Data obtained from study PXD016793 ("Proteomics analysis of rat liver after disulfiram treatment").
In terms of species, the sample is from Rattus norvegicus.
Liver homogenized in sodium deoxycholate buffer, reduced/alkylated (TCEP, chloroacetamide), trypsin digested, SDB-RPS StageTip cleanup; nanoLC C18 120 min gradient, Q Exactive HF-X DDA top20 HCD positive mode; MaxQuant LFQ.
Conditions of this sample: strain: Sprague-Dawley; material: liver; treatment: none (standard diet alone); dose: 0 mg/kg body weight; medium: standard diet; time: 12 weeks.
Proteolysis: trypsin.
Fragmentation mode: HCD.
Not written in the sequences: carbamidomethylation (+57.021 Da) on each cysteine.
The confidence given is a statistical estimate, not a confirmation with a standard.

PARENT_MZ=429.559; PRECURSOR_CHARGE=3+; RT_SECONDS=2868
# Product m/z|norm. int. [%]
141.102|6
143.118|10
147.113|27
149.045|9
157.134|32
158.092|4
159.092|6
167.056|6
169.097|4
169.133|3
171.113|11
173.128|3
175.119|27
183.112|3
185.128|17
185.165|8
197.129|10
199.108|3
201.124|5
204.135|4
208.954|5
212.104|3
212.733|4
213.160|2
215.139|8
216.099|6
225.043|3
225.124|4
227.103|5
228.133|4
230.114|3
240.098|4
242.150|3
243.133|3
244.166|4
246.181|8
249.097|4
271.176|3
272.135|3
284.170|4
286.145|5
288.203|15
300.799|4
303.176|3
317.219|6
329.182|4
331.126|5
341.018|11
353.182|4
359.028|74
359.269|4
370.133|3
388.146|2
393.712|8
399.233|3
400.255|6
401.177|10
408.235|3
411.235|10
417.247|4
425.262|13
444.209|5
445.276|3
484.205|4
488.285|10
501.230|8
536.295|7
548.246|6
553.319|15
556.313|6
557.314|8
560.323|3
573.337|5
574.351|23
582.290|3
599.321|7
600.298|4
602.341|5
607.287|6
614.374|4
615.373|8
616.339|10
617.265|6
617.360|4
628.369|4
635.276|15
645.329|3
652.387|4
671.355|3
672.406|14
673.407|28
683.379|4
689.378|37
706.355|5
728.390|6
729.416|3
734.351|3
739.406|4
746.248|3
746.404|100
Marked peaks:
175.12,y1
288.20,y2
425.26,y3
553.32,y4
652.39,y5
272.14,b2
401.18,b3
548.25,b4
635.28,b5
734.35,b6
158.09,y1-NH3
271.18,y2-NH3
408.24,y3-NH3
536.30,y4-NH3
617.27,b5-H2O
706.36,a6
Rank 1: RDEFSVQHIR 99%
Modified residues: none
Calculated monoisotopic mass: 1285.6527 Da
Share of listed intensity explained: 16%
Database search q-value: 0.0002
Organism: Rattus norvegicus
Precursor neutral mass: 1285.655 Da
Residues whose order the peaks leave open: R1-D2